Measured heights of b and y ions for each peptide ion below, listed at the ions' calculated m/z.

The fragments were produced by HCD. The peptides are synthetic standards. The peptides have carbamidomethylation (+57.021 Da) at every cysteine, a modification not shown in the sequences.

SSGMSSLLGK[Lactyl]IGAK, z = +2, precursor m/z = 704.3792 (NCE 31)
- 147.113 = 201 y1
- 175.071 = 104 b2
- 218.150 = 109 y2
- 232.093 = 737 b3
- 275.171 = 446 y3
- 363.133 = 103 b4
- 379.742 = 22 y7^2
- 388.255 = 427 y4
- 450.165 = 46 b5
- 537.197 = 41 b6
- 567.297 = 23 b11^2
- 588.372 = 109 y5
- 631.326 = 4 b13^2
- 645.393 = 1000 y6
- 650.281 = 61 b7
- 758.477 = 915 y7
- 763.365 = 32 b8
- 871.561 = 270 y8
- 958.593 = 464 y9
- 1020.503 = 14 b10
- 1045.625 = 728 y10
- 1133.587 = 14 b11
- 1176.666 = 23 y11
- 1190.609 = 3 b12
- 1233.687 = 115 y12

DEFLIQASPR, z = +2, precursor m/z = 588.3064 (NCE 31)
- 175.119 = 234 y1
- 245.077 = 1000 b2
- 272.172 = 167 y2
- 279.653 = 8 y5^2
- 336.195 = 26 y6^2
- 359.204 = 264 y3
- 392.145 = 653 b3
- 430.241 = 327 y4
- 466.272 = 11 y8^2
- 505.229 = 193 b4
- 558.299 = 801 y5
- 618.313 = 26 b5
- 671.383 = 917 y6
- 746.372 = 2 b6
- 784.468 = 523 y7
- 817.409 = 15 b7
- 931.536 = 193 y8

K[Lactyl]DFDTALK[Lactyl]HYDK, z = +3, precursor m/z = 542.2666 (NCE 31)
- 147.113 = 767 y1
- 262.140 = 465 y2
- 281.635 = 142 y4^2
- 316.150 = 592 b2
- 425.203 = 283 y3
- 438.235 = 38 y6^2
- 463.219 = 97 b3
- 473.753 = 34 y7^2
- 524.277 = 304 y8^2
- 532.269 = 103 b8^2
- 562.262 = 551 y4
- 578.246 = 166 b4
- 655.325 = 549 y10^2
- 679.293 = 126 b5
- 682.330 = 69 b10^2
- 712.838 = 492 y11^2
- 739.844 = 60 b11^2
- 750.330 = 20 b6
- 762.378 = 916 y5
- 863.415 = 35 b7
- 875.462 = 1000 y6
- 946.499 = 265 y7
- 1047.547 = 188 y8
- 1162.574 = 400 y9

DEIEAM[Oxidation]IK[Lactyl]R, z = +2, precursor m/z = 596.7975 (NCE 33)
- 175.119 = 521 y1
- 245.077 = 1000 b2
- 318.181 = 38 y4^2
- 358.161 = 110 b3
- 375.235 = 175 y2
- 487.203 = 38 b4
- 488.319 = 144 y3
- 635.354 = 212 y4
- 706.392 = 639 y5
- 835.434 = 717 y6
- 948.518 = 163 y7

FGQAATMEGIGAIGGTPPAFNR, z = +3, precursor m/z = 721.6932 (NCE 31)
- 175.119 = 126 y1
- 205.097 = 74 b2
- 289.162 = 34 y2
- 302.664 = 125 y5^2
- 333.156 = 204 b3
- 351.190 = 666 y6^2
- 401.714 = 13 y7^2
- 404.193 = 92 b4
- 436.230 = 44 y3
- 475.230 = 129 b5
- 507.267 = 52 y4
- 515.277 = 10 y10^2
- 576.278 = 52 b6
- 604.320 = 297 y5
- 701.373 = 1000 y6
- 707.318 = 15 b7
- 794.401 = 2 y16^2
- 802.421 = 134 y7
- 836.361 = 49 b8
- 859.442 = 257 y8
- 880.443 = 7 y18^2
- 893.382 = 95 b9
- 916.464 = 732 y9
- 1006.466 = 40 b10
- 1008.502 = 6 y21^2
- 1029.548 = 84 y10
- 1063.488 = 96 b11
- 1100.585 = 10 y11
- 1134.525 = 109 b12
- 1157.606 = 62 y12
- 1247.609 = 3 b13
- 1270.690 = 1 y13
- 1327.712 = 1 y14
- 1361.652 = 3 b15
- 1456.754 = 2 y15
- 1559.752 = 1 b17

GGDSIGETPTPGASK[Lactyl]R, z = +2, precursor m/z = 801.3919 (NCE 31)
- 115.050 = 57 b2
- 175.119 = 164 y1
- 230.077 = 78 b3
- 317.109 = 229 b4
- 430.193 = 119 b5
- 443.243 = 61 y8^2
- 462.267 = 81 y3
- 493.767 = 14 y9^2
- 533.304 = 22 y4
- 590.326 = 26 y5
- 616.257 = 30 b7
- 643.341 = 24 y12^2
- 687.378 = 520 y6
- 717.305 = 51 b8
- 744.370 = 79 y14^2
- 788.426 = 73 y7
- 814.358 = 14 b9
- 885.479 = 1000 y8
- 915.405 = 34 b10
- 986.527 = 406 y9
- 1115.569 = 116 y10
- 1172.591 = 631 y11
- 1285.675 = 45 y12
- 1427.665 = 2 b15

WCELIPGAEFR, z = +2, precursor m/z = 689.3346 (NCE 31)
- 175.119 = 79 y1
- 290.148 = 2 y5^2
- 322.187 = 91 y2
- 338.674 = 25 y6^2
- 347.117 = 138 b2
- 451.230 = 4 y3
- 476.160 = 173 b3
- 522.267 = 12 y4
- 579.289 = 46 y5
- 589.244 = 95 b4
- 676.341 = 1000 y6
- 702.328 = 18 b5
- 789.425 = 158 y7
- 799.381 = 1 b6
- 902.509 = 114 y8
- 927.439 = 1 b8
- 1031.552 = 264 y9
- 1191.583 = 87 y10

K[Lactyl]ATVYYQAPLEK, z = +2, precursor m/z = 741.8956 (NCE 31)
- 147.113 = 166 y1
- 272.160 = 572 b2
- 276.155 = 80 y2
- 343.198 = 8 y6^2
- 373.208 = 584 b3
- 389.239 = 34 y3
- 424.729 = 5 y7^2
- 472.277 = 62 b4
- 486.292 = 1000 y4
- 499.253 = 4 b8^2
- 506.261 = 34 y8^2
- 557.329 = 317 y5
- 635.340 = 15 b5
- 685.388 = 126 y6
- 798.403 = 6 b6
- 848.451 = 288 y7
- 1011.515 = 523 y8
- 1110.583 = 159 y9
- 1211.631 = 300 y10
- 1282.668 = 48 y11
- 1336.678 = 2 b11

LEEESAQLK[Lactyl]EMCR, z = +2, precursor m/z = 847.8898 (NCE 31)
- 175.119 = 370 y1
- 243.134 = 1000 b2
- 372.177 = 215 b3
- 466.190 = 61 y3
- 501.219 = 189 b4
- 588.251 = 97 b5
- 595.233 = 19 y4
- 659.288 = 87 b6
- 760.834 = 51 b12^2
- 791.348 = 15 y12^2
- 795.349 = 13 y5
- 900.431 = 6 b8
- 908.433 = 41 y6
- 1229.590 = 13 b10
- 1520.661 = 16 b12

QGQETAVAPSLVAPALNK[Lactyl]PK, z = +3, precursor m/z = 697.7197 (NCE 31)
- 147.113 = 276 y1
- 244.166 = 489 y2
- 314.146 = 46 b3
- 420.253 = 499 y7^2
- 444.282 = 121 y3
- 455.771 = 110 y8^2
- 544.236 = 23 b5
- 558.325 = 68 y4
- 615.273 = 29 b6
- 671.409 = 71 y5
- 714.342 = 141 b7
- 742.446 = 58 y6
- 785.379 = 162 b8
- 839.499 = 1000 y7
- 882.432 = 31 b9
- 910.536 = 217 y8
- 969.464 = 78 b10
- 1009.604 = 139 y9
- 1181.616 = 24 b12
- 1252.653 = 4 b13
- 1306.773 = 9 y12

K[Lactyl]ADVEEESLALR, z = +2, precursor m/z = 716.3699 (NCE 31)
- 175.119 = 983 y1
- 272.160 = 172 b2
- 288.203 = 73 y2
- 359.240 = 130 y3
- 387.187 = 1000 b3
- 472.324 = 145 y4
- 486.256 = 614 b4
- 615.298 = 89 b5
- 688.399 = 124 y6
- 744.341 = 39 b6
- 817.441 = 892 y7
- 946.484 = 621 y8
- 1045.552 = 34 y9
- 1160.579 = 685 y10
- 1231.616 = 247 y11

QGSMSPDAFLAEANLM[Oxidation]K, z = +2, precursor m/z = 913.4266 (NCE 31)
- 147.113 = 245 y1
- 186.087 = 810 b2
- 273.119 = 716 b3
- 294.148 = 517 y2
- 404.160 = 217 b4
- 407.232 = 218 y3
- 453.242 = 78 y8^2
- 491.192 = 174 b5
- 521.275 = 247 y4
- 592.312 = 459 y5
- 668.334 = 86 y12^2
- 711.850 = 54 y13^2
- 721.355 = 401 y6
- 774.309 = 64 b8
- 777.371 = 138 y14^2
- 792.392 = 702 y7
- 905.476 = 434 y8
- 921.377 = 76 b9
- 1034.461 = 57 b10
- 1052.544 = 352 y9
- 1123.582 = 201 y10
- 1234.541 = 97 b12
- 1238.609 = 60 y11
- 1305.578 = 11 b13
- 1335.661 = 1000 y12
- 1422.693 = 151 y13
- 1553.734 = 73 y14
- 1697.787 = 31 y16

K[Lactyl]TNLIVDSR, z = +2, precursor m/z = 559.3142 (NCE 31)
- 175.119 = 1000 y1
- 262.151 = 545 y2
- 302.171 = 208 b2
- 377.178 = 192 y3
- 416.214 = 203 b3
- 459.256 = 42 y8^2
- 476.246 = 243 y4
- 529.298 = 282 b4
- 589.330 = 271 y5
- 642.382 = 13 b5
- 702.414 = 108 y6
- 816.457 = 587 y7
- 917.505 = 170 y8

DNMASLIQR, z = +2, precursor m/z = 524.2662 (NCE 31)
- 175.119 = 265 y1
- 230.077 = 1000 b2
- 303.178 = 148 y2
- 361.118 = 209 b3
- 416.262 = 264 y3
- 432.155 = 39 b4
- 519.187 = 3 b5
- 529.346 = 235 y4
- 616.378 = 914 y5
- 687.415 = 806 y6
- 745.355 = 5 b7
- 818.455 = 309 y7
- 873.413 = 1 b8